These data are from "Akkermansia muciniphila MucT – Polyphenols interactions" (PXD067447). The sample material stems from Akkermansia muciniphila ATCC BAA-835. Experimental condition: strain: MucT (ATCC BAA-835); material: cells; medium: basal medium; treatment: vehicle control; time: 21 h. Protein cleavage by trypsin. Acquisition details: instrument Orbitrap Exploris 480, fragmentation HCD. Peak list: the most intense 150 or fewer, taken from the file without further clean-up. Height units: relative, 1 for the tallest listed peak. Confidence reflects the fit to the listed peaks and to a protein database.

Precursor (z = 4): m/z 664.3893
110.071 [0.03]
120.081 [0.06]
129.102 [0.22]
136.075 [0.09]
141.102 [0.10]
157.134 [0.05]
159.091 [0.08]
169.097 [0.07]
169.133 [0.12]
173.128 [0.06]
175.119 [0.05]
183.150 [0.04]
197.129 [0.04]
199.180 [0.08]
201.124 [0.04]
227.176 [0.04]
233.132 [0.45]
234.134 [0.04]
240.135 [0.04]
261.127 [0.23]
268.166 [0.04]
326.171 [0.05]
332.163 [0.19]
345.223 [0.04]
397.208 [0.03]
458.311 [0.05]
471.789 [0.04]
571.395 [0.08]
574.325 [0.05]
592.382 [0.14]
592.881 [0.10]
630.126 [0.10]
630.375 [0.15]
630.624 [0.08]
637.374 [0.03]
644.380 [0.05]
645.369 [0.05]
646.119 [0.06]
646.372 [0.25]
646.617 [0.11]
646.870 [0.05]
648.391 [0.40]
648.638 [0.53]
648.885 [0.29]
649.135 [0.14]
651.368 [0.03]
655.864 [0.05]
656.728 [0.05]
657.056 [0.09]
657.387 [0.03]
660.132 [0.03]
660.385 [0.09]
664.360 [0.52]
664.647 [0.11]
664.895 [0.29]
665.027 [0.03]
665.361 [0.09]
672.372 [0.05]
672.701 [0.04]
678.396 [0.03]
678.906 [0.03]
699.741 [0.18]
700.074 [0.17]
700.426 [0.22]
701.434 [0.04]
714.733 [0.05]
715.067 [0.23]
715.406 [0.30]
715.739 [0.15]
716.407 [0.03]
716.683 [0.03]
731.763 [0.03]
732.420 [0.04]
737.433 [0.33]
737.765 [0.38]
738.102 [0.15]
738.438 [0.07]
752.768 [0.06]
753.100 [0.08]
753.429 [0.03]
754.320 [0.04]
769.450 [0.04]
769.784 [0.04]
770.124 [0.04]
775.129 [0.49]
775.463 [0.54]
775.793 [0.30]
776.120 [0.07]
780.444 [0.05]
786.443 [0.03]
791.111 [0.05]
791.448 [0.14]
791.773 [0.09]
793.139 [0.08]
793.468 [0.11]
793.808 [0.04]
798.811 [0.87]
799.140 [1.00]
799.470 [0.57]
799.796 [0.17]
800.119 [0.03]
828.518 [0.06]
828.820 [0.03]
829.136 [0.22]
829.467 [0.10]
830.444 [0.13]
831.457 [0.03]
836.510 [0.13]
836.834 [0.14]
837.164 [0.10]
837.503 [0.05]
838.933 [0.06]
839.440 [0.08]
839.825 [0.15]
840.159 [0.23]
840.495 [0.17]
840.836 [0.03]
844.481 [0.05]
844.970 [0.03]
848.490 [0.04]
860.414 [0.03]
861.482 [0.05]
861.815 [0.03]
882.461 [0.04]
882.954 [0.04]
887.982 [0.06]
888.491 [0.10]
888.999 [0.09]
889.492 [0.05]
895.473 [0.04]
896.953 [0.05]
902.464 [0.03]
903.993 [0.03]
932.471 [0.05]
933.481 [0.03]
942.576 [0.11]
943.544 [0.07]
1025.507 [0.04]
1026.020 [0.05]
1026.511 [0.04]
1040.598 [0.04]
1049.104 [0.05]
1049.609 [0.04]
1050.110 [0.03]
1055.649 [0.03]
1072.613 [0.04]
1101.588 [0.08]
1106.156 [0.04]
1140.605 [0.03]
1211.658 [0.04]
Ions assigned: y21^3+i 799.140 | y21^3 798.811 | y21^3+2i 799.470 | y20^3+i 775.463 | precursor-CH4SO^4+i 648.638 | y20^3 775.129 | a2 233.132 | precursor-CH4SO^4 648.391 | y19^3+i 737.765 | y19^3 737.433 | y20^3+2i 775.793 | precursor-CH4SO^4+2i 648.885 | b2 261.127 | y6 700.426 | b3 332.163 | y18^3 699.741 | y18^3+i 700.074 | y19^3+2i 738.102 | y10^2 592.382 | precursor-CH4SO^4+3i 649.135 | b14-H2O^2 791.448 | y22^3 836.510 | y8 942.576 | y10^2+i 592.881 | y17^3+i 657.056 | precursor-NH3^4+i 660.385 | y5 571.395 | LL-CO internal 199.180 | y19^3+3i 738.438 | y7 828.518 | y1 175.119 | y18^2 1049.104 | y4 458.311 | y17^3 656.728 | LL internal 227.176 | y6+i 701.434 | y3 345.223 | b3-CH4SO 268.166 | b2-CH4SO 197.129 | y8^2 471.789 | y18-NH3^2 1040.598 | y18^2+i 1049.609 | a2+i 234.134 | y9 1055.649 | y18^2+2i 1050.110 | precursor-NH3^4 660.132 | y12^2 678.396 | y17^3+2i 657.387
ID: M[Oxidation]LALLETERILGDKLNKELIGLR [99%]
Theoretical neutral mass: 2653.5201 Da
Intensity explained: 53%
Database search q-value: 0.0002
Protein: Capsular exopolysaccharide family (Amuc_1413, B2UKW3)
Location: 310-332
Residues whose order the peaks leave open: T7-L11, G12-D13, G21-L22